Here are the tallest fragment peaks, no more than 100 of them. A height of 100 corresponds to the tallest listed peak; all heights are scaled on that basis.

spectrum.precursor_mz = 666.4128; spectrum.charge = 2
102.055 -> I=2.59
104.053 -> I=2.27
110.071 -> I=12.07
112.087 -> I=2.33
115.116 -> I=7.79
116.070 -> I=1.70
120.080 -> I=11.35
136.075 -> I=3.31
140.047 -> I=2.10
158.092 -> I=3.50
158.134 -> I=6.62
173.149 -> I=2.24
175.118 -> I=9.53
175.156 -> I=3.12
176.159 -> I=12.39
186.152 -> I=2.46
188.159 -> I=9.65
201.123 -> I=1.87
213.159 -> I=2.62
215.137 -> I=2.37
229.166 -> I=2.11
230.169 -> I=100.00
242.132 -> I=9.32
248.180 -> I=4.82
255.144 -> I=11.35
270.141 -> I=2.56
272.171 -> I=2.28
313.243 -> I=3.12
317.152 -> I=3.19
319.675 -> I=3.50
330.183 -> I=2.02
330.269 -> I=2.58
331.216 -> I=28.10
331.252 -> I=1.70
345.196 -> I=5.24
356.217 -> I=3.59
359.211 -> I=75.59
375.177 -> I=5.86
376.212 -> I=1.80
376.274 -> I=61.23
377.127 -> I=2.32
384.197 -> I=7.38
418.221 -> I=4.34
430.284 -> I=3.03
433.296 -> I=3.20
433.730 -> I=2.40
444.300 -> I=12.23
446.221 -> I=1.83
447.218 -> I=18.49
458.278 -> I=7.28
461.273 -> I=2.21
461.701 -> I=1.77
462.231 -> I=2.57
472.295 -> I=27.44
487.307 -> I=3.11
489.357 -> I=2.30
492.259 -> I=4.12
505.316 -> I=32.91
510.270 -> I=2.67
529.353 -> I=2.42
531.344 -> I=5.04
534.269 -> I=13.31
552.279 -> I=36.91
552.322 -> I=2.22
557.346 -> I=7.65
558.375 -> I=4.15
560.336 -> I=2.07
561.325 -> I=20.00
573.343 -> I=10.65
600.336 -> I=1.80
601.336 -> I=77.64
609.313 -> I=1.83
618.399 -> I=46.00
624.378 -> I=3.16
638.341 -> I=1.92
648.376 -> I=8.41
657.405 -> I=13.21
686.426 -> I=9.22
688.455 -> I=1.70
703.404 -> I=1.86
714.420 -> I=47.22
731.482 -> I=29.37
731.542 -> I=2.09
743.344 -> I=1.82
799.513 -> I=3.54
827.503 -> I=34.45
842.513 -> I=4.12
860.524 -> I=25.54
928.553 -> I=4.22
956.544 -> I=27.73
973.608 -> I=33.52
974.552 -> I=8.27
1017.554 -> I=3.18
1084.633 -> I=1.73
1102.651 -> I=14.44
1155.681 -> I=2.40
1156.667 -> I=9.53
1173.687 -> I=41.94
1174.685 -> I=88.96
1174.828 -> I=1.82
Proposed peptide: [+229.1629]-ELEIEIK[+229.1629], 60% / [+229.1629]-ELELELK[+229.1629], 35%
Leucine and isoleucine cannot be told apart here.
Observed mass: 1330.811 Da
Fragment assignments (top candidate):
mz,ion
102.055,imm. E
230.169,intact tag
331.216,a1
356.217,int LEI
359.211,b1
376.274,y1
444.300,a2
472.295,b2
487.307,y6(2+)
489.357,y2
573.343,a3
601.336,b3
618.399,y3
657.405,prec-H2O(2+)
686.426,a4
714.420,b4
731.482,y4
842.513,y5-H2O
860.524,y5
928.553,a6
956.544,b6
973.608,y6

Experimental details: Derived from Nematostella vectensis. The sample: material: decellularized mesoglea (extracellular matrix). Digestion of the proteins employed trypsin. Data acquired on Q Exactive.